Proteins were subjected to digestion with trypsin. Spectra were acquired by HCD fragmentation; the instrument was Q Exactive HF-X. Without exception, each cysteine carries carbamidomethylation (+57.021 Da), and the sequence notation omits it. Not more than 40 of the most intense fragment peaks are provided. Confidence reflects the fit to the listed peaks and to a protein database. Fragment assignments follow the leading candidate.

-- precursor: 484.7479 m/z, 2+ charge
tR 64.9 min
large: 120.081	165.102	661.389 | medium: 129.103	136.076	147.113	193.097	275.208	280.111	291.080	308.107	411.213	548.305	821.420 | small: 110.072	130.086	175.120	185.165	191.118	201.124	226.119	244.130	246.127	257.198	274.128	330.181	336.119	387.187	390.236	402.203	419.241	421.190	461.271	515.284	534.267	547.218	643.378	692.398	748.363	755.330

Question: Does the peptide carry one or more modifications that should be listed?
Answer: No reportable modification.

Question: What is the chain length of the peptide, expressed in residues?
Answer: Number of residues: 8.

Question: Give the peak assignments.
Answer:
147.113 y1+ +K
275.208 y2+ +K
390.236 y3+ +D
461.271 y4+ +A
548.305 y5+ +S
661.389 y6+ +L
821.420 y7+ +C
411.213 y7++
308.107 b2+ +FC
421.190 b3+ +L
129.103 y1-H2O+
130.086 y1-NH3+
257.198 y2-H2O+
643.378 y6-H2O+
280.111 a2+
201.124 int(LS)
244.130 int(DK)
387.187 int(LSAD)
120.081 imm. F

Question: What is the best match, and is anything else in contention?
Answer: FCLSADKK - 0.99

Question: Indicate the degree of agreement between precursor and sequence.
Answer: That is an error of +1.6 ppm, since the calculated m/z is 484.7471.